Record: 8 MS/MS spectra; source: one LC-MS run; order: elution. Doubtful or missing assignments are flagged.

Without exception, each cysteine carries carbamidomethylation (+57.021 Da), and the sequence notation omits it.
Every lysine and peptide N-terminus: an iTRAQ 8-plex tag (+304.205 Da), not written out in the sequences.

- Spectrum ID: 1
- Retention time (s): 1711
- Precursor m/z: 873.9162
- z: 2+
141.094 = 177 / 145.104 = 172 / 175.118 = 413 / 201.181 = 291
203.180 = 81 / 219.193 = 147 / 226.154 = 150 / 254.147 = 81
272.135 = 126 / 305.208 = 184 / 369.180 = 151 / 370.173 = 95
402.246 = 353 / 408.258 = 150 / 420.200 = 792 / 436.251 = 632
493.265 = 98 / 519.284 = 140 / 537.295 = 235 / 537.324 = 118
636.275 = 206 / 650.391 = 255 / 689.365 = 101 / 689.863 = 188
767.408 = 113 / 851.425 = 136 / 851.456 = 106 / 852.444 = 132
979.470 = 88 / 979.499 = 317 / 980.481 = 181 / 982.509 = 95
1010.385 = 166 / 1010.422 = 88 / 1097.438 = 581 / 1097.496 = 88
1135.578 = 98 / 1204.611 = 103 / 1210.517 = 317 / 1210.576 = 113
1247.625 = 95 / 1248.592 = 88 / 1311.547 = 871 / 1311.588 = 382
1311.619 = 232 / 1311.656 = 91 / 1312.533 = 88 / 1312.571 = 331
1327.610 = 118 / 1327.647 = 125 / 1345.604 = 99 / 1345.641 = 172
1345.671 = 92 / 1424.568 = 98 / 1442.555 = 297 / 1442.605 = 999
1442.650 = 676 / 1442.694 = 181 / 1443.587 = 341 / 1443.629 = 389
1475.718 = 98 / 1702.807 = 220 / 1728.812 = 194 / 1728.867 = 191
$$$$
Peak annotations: 175.118 [y1 +R], 420.200 [y3 +MN], 636.275 [y5 +TD], 1010.385 [y8 +NME], 1097.438 [y9 +S], 1210.517 [y10 +I], 1311.547 [y11 +T], 436.251 [b1 +M], 537.295 [b2 +T], 650.391 [b3 +I], 851.456 [b5 +SN], 982.509 [b6 +M], 1327.610 [b9 +ETD], 272.135 [y2-NH3], 519.284 [b2-H2O], 408.258 [a1]
Best match: MTISNMETDMNR (confidence 90%)
Mods: only the fixed ones; Chemical formula: C62[13C]7H119N20[15N]O25S3; Calculated monoisotopic mass: 1745.8053 Da; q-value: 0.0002; Precursor neutral mass: 1745.818 Da

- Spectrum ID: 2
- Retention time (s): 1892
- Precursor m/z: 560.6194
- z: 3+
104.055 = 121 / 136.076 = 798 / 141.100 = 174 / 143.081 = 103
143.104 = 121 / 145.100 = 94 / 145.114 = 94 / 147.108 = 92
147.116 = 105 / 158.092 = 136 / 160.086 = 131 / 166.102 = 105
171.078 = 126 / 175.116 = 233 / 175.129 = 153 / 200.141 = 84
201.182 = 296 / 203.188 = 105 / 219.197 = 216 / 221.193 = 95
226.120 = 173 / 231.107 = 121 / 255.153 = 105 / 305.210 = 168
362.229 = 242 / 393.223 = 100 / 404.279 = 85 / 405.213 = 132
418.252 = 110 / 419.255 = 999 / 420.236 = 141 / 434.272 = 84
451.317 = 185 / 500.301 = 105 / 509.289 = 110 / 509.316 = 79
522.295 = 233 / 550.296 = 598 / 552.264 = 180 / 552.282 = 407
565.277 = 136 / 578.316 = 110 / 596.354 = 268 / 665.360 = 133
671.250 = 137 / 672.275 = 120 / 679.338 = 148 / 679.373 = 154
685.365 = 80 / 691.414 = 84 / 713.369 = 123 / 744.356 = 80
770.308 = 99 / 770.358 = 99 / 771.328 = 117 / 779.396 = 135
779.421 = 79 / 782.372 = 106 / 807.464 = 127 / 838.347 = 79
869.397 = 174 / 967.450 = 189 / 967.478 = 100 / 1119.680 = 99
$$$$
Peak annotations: 175.116 [y1 +R], 405.213 [y3 +TE], 552.282 [y4 +F], 665.360 [y5 +I], 779.396 [y6 +N], 967.478 [y8 +ST], 419.255 [b1 +N], 550.296 [b2 +M], 713.369 [b3 +Y], 158.092 [y1-NH3], 782.372 [b4-H2O], 522.295 [a2], 685.365 [a3], 104.055 [immonium M], 136.076 [immonium Y], 305.210 [tag ion]
Best match: NMYSTNIFTER (confidence 99%)
Mods: only the fixed ones; Chemical formula: C66[13C]7H114N19[15N]O23S; Calculated monoisotopic mass: 1678.8292 Da; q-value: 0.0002; Precursor neutral mass: 1678.836 Da

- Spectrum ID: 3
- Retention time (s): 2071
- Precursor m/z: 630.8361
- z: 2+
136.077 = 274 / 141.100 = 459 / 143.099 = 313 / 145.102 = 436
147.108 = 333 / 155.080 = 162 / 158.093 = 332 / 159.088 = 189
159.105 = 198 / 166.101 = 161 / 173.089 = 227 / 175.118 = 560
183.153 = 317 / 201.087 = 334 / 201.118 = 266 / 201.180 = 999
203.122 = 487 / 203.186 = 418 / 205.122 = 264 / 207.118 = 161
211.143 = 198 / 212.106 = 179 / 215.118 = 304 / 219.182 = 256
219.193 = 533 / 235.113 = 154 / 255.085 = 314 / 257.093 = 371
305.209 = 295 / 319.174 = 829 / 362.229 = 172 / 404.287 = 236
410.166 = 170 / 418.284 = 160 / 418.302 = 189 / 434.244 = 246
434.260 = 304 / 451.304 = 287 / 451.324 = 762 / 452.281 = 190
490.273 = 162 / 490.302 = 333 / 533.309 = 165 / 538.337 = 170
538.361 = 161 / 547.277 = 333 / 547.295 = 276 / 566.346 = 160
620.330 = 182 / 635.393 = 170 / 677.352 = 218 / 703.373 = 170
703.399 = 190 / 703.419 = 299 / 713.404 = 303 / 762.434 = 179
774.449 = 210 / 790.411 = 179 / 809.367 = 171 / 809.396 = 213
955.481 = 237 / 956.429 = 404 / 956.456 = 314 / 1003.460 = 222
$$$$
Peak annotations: 175.118 [y1 +R], 319.174 [y3 +SG], 547.277 [y5 +ID], 809.367 [y7 +FD], 452.281 [b1 +F], 158.093 [y1-NH3], 215.118 [y2-NH3], 305.209 [tag ion]
Best match: FFDIDSGR (confidence 90%)
Mods: only the fixed ones; Chemical formula: C50[13C]7H85N14[15N]O17; Calculated monoisotopic mass: 1259.6453 Da; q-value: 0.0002; Precursor neutral mass: 1259.658 Da

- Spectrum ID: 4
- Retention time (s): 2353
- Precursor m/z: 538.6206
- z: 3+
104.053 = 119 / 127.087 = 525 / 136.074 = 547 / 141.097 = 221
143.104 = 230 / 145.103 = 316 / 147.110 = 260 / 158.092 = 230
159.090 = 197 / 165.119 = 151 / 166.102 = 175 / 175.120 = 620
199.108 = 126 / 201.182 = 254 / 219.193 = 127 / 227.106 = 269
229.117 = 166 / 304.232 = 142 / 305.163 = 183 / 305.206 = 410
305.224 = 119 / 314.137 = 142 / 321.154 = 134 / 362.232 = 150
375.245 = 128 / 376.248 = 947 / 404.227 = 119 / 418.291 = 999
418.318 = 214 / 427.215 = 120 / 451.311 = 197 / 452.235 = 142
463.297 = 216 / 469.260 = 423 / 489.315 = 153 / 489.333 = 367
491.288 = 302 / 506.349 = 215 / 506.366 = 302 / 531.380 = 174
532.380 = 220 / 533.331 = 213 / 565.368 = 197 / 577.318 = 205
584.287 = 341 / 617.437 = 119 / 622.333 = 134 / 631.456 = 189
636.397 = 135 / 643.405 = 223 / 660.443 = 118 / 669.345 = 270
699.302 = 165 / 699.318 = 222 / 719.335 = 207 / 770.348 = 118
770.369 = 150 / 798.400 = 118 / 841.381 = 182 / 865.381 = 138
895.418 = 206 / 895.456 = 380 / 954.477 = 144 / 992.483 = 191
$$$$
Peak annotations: 175.120 [y1 +R], 865.381 [y7], 418.291 [b1 +L], 565.368 [b2 +F], 636.397 [b3 +A], 158.092 [y1-NH3]
Best match: LFAIEEETTTR (confidence 90%)
Mods: only the fixed ones; Chemical formula: C64[13C]7H116N17[15N]O24; Calculated monoisotopic mass: 1612.8615 Da; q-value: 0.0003; Precursor neutral mass: 1612.840 Da

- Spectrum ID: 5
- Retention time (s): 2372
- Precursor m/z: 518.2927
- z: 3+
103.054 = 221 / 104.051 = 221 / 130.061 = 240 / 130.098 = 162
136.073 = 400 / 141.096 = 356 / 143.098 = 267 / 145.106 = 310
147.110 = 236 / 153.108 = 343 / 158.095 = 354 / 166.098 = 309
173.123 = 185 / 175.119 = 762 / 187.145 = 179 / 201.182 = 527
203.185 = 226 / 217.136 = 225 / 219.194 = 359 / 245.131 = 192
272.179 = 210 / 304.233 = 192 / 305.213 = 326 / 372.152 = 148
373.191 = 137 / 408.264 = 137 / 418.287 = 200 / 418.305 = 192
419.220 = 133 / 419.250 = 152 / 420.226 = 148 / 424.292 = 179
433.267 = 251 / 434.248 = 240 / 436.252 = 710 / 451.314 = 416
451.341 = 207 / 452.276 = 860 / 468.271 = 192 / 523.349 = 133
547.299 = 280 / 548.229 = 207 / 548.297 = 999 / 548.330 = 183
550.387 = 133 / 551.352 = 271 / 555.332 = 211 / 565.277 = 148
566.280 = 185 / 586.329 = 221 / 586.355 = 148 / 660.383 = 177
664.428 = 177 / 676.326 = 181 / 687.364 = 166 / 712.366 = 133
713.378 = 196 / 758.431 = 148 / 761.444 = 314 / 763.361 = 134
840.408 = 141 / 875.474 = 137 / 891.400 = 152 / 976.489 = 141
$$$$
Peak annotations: 175.119 [y1 +R], 419.250 [y3 +MI], 547.299 [y4 +Q], 660.383 [y5 +L], 761.444 [y6 +T], 433.267 [b1 +Q], 548.297 [b2 +D], 158.095 [y1-NH3], 875.474 [b5-H2O], 373.191 [int LQM], 104.051 [immonium M], 305.213 [tag ion]
Best match: QDMLTLQMIR (confidence 45%); QDMLTLQMLR (confidence 45%)
Precursor neutral mass: 1551.856 Da

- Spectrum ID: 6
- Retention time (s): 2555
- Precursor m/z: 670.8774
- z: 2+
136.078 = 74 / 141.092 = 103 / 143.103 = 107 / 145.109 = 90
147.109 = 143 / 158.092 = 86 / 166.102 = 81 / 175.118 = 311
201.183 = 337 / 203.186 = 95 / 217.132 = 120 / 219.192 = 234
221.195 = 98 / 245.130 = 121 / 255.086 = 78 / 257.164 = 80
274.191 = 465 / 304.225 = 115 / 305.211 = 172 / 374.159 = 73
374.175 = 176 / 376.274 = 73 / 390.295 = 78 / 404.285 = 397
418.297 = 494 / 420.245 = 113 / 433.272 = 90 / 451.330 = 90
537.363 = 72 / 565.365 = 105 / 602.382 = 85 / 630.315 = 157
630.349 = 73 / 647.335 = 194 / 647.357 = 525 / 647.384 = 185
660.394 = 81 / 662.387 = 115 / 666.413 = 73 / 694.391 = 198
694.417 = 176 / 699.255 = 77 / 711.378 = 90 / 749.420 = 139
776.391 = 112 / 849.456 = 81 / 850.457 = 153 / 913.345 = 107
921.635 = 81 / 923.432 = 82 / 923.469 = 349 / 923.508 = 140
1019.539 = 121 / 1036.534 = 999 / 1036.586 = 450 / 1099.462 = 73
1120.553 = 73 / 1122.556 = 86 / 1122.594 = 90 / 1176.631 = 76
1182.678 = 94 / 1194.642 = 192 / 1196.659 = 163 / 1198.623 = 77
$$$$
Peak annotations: 175.118 [y1 +R], 274.191 [y2 +V], 647.357 [y5 +PFE], 776.391 [y6 +E], 923.469 [y7 +F], 418.297 [b1 +L], 565.365 [b2 +F], 694.417 [b3 +E], 158.092 [y1-NH3], 257.164 [y2-NH3], 630.315 [y5-NH3], 390.295 [a1], 537.363 [a2], 666.413 [a3], 374.175 [int FEP], 305.211 [tag ion]
Best match: LFEPFEVR (confidence 99%)
Mods: only the fixed ones; Chemical formula: C57[13C]7H97N14[15N]O16; Calculated monoisotopic mass: 1339.7443 Da; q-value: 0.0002; Precursor neutral mass: 1339.740 Da

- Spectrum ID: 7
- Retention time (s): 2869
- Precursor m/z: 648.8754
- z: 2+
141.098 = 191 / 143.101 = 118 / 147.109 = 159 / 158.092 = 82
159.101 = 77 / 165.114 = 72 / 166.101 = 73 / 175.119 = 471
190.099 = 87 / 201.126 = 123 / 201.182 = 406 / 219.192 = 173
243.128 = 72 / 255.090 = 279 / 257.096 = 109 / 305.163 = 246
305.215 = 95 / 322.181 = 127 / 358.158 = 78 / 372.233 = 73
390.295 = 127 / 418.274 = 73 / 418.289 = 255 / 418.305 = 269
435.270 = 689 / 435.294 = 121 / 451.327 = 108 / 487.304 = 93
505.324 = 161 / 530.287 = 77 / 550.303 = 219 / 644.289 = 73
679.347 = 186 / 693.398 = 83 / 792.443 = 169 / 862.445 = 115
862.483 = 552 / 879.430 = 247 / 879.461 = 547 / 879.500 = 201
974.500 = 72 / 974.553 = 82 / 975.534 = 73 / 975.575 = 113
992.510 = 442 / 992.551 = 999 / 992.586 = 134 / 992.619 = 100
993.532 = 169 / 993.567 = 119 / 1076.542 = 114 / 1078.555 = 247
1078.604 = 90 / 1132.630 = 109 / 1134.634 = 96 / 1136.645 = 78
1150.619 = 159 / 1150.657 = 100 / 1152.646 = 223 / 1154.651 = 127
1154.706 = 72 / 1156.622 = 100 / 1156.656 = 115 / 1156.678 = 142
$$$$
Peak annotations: 175.119 [y1 +R], 322.181 [y2 +F], 435.270 [y3 +L], 550.303 [y4 +D], 679.347 [y5 +E], 879.461 [y7 +SL], 418.289 [b1 +L], 505.324 [b2 +S], 862.483 [b5 +LED], 975.575 [b6 +L], 158.092 [y1-NH3], 305.163 [y2-NH3], 862.445 [y7-NH3], 390.295 [a1], 305.215 [tag ion]
Best match: LSLEDLFR (confidence 99%)
Mods: only the fixed ones; Chemical formula: C52[13C]7H97N14[15N]O17; Calculated monoisotopic mass: 1295.7392 Da; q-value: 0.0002; Precursor neutral mass: 1295.736 Da

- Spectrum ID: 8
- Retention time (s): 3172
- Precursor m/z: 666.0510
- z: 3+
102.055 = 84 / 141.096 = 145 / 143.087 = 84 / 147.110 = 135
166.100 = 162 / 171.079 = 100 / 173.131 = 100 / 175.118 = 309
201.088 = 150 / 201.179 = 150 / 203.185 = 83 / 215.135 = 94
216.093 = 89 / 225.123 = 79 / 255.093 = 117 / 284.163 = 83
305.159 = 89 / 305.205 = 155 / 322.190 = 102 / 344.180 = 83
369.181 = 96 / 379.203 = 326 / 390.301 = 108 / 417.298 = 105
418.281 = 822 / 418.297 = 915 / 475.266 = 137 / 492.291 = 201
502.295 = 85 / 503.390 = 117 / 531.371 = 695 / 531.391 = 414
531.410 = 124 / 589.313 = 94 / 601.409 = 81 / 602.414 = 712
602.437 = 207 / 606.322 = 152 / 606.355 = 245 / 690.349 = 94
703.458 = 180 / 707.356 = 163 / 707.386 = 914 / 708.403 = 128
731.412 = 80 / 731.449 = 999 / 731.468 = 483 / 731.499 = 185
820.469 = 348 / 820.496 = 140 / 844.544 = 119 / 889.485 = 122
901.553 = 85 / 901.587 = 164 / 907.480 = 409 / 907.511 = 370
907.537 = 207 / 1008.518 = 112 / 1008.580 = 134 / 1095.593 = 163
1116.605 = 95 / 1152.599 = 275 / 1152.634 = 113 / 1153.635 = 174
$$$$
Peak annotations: 175.118 [y1 +R], 322.190 [y2 +F], 379.203 [y3 +G], 492.291 [y4 +L], 707.386 [y6 +TN], 820.469 [y7 +I], 907.511 [y8 +S], 1095.593 [y10 +ST], 1152.599 [y11 +G], 418.297 [b1 +L], 531.371 [b2 +I], 602.414 [b3 +A], 731.468 [b4 +E], 844.544 [b5 +L], 901.553 [b6 +G], 305.159 [y2-NH3], 475.266 [y4-NH3], 589.313 [y5-NH3], 690.349 [y6-NH3], 889.485 [y8-H2O], 390.301 [a1], 503.390 [a2], 201.088 [int AE], 102.055 [immonium E]
Best match: LIAELGSTSITNLGFR (confidence 99%)
Mods: only the fixed ones; Chemical formula: C82[13C]7H150N23[15N]O27; Calculated monoisotopic mass: 1995.1307 Da; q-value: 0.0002; Precursor neutral mass: 1995.131 Da

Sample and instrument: The biological material was derived from Felis catus. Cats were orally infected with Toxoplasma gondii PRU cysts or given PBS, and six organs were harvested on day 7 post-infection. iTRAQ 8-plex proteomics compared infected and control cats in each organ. Sample details: time: 7 days post-infection. Cleavage enzyme: trypsin. Run on TripleTOF 5600.